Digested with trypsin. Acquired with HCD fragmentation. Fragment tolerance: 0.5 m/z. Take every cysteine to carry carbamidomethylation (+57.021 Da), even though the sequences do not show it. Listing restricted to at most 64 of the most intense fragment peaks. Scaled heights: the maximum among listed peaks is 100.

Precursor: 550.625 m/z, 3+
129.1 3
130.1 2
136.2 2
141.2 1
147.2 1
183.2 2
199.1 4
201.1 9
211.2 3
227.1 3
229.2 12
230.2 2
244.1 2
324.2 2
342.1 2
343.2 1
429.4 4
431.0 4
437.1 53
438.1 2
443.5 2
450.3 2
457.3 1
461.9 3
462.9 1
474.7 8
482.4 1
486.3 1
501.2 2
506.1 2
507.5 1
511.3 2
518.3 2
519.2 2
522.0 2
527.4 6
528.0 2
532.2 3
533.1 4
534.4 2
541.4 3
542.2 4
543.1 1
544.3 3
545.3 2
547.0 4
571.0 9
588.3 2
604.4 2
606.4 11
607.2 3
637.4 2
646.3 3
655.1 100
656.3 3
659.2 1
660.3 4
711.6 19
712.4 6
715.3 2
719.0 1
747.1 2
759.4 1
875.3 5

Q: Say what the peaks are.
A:
y5+: 588.3
y9++: 527.4
y10++ +S: 571.0
y11++ +A: 606.4
y12++ +P: 655.1
y12+++: 437.1
y13++ +L: 711.6
b2+ +EV: 229.2
b3+ +L: 342.1
y2-H2O+: 199.1
b2-H2O+: 211.2
a2+: 201.1
b9++ or y13+++: 474.7

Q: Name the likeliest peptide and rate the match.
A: EVLPASPRPDQSRPT
Estimated confidence: high

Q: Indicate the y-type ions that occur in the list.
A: y5, y9, y10, y11, y12 and y13.

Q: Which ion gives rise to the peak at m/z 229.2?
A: Ion: b2+. m/z: 229.2. Corresponds to the first 2 residues (EV), charge 1+.